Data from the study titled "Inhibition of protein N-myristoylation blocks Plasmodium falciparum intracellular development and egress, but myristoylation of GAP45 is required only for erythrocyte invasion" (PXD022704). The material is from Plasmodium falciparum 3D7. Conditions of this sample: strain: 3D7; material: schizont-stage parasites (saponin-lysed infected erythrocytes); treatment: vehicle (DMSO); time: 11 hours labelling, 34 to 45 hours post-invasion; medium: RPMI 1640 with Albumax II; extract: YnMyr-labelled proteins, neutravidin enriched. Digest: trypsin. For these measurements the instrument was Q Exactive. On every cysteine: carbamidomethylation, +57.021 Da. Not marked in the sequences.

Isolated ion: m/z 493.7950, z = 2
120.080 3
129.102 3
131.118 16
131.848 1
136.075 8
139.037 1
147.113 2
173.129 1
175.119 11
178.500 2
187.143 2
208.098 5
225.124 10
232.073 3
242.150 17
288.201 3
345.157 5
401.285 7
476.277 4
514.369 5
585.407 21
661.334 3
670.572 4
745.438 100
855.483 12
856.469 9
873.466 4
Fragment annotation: 175.119 [y1] | 288.201 [y2] | 401.285 [y3] | 514.369 [y4] | 585.407 [y5] | 745.438 [y6] | 242.150 [b2] | 856.469 [y7-NH3] | 225.124 [b2-NH3] | 232.073 [int. CA] | 345.157 [int. CAI]
Potential peptides:
1. LQCAILIR (99%)
Molecular formula: C43H79N13O11S
Theoretical neutral mass: 985.5743 Da
Mass error: +1.2 ppm
Share of listed intensity explained: 73%
From protein: Karyopherin beta (PF3D7_0524000, Q8I3M5)
Protein's organism: Plasmodium falciparum
Observed mass: 985.575 Da
Order not shown by the fragments: L1-Q2